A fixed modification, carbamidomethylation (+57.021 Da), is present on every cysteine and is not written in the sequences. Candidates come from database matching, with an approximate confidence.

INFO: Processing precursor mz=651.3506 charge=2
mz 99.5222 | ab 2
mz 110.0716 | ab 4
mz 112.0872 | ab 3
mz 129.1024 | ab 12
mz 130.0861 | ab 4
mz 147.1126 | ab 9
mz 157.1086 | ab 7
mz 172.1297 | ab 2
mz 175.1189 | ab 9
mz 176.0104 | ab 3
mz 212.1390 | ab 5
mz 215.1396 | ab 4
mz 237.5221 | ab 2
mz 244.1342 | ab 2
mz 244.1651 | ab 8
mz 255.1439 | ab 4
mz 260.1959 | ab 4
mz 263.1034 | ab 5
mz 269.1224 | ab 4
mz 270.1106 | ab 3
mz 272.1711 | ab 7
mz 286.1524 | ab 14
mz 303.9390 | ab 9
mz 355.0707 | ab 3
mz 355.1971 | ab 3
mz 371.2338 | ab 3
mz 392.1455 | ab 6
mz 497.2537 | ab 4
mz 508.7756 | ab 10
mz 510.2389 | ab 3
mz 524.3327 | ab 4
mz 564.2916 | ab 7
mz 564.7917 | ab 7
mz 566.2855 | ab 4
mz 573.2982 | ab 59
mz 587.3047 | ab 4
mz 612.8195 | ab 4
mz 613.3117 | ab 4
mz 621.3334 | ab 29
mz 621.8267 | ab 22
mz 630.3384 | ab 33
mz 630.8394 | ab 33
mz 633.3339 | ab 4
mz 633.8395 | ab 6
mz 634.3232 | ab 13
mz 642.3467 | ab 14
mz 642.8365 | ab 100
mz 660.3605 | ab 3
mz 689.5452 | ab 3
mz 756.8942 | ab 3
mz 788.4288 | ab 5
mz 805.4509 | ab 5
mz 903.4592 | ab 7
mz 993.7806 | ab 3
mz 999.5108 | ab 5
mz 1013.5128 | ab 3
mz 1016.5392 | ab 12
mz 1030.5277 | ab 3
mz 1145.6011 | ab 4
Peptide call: REPNRFMVPR
Assignment confidence: 99%
Alternatives: none
Modified residues: none; Calculated mass: 1300.6823 Da; Precursor error: +3.4 ppm; Explained intensity: 51%; Protein match: Glycogen phosphorylase, muscle form (Pygm, Q9WUB3); Neutral mass: 1300.687 Da
Interpreted peaks:
mz 99.5222 | ab 2 | ann ?
mz 110.0716 | ab 4 | ann ?
mz 112.0872 | ab 3 | ann immonium R-NH3
mz 129.1024 | ab 12 | ann ?
mz 130.0861 | ab 4 | ann ?
mz 147.1126 | ab 9 | ann ?
mz 157.1086 | ab 7 | ann y1-H2O
mz 172.1297 | ab 2 | ann ?
mz 175.1189 | ab 9 | ann y1
mz 176.0104 | ab 3 | ann ?
mz 212.1390 | ab 5 | ann ?
mz 215.1396 | ab 4 | ann ?
mz 237.5221 | ab 2 | ann ?
mz 244.1342 | ab 2 | ann ?
mz 244.1651 | ab 8 | ann ?
mz 255.1439 | ab 4 | ann y2-NH3
mz 260.1959 | ab 4 | ann ?
mz 263.1034 | ab 5 | ann ?
mz 269.1224 | ab 4 | ann b2-NH3
mz 270.1106 | ab 3 | ann ?
mz 272.1711 | ab 7 | ann y2
mz 286.1524 | ab 14 | ann b2
mz 303.9390 | ab 9 | ann ?
mz 355.0707 | ab 3 | ann ?
mz 355.1971 | ab 3 | ann ?
mz 371.2338 | ab 3 | ann y3
mz 392.1455 | ab 6 | ann ?
mz 497.2537 | ab 4 | ann b4
mz 508.7756 | ab 10 | ann y8²⁺
mz 510.2389 | ab 3 | ann ?
mz 524.3327 | ab 4 | ann ?
mz 564.2916 | ab 7 | ann b9²⁺
mz 564.7917 | ab 7 | ann y9-NH3²⁺
mz 566.2855 | ab 4 | ann ?
mz 573.2982 | ab 59 | ann y9²⁺
mz 587.3047 | ab 4 | ann ?
mz 612.8195 | ab 4 | ann ?
mz 613.3117 | ab 4 | ann ?
mz 621.3334 | ab 29 | ann ?
mz 621.8267 | ab 22 | ann ?
mz 630.3384 | ab 33 | ann ?
mz 630.8394 | ab 33 | ann ?
mz 633.3339 | ab 4 | ann ?
mz 633.8395 | ab 6 | ann ?
mz 634.3232 | ab 13 | ann ?
mz 642.3467 | ab 14 | ann precursor-H2O²⁺
mz 642.8365 | ab 100 | ann precursor-NH3²⁺
mz 660.3605 | ab 3 | ann ?
mz 689.5452 | ab 3 | ann ?
mz 756.8942 | ab 3 | ann ?
mz 788.4288 | ab 5 | ann y6-NH3
mz 805.4509 | ab 5 | ann y6
mz 903.4592 | ab 7 | ann ?
mz 993.7806 | ab 3 | ann ?
mz 999.5108 | ab 5 | ann y8-NH3
mz 1013.5128 | ab 3 | ann b8-NH3
mz 1016.5392 | ab 12 | ann y8
mz 1030.5277 | ab 3 | ann b8
mz 1145.6011 | ab 4 | ann y9

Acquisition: The sample derives from Mus musculus. Digestion of the proteins employed trypsin. Mass spectrometer Q Exactive HF, fragmentation HCD.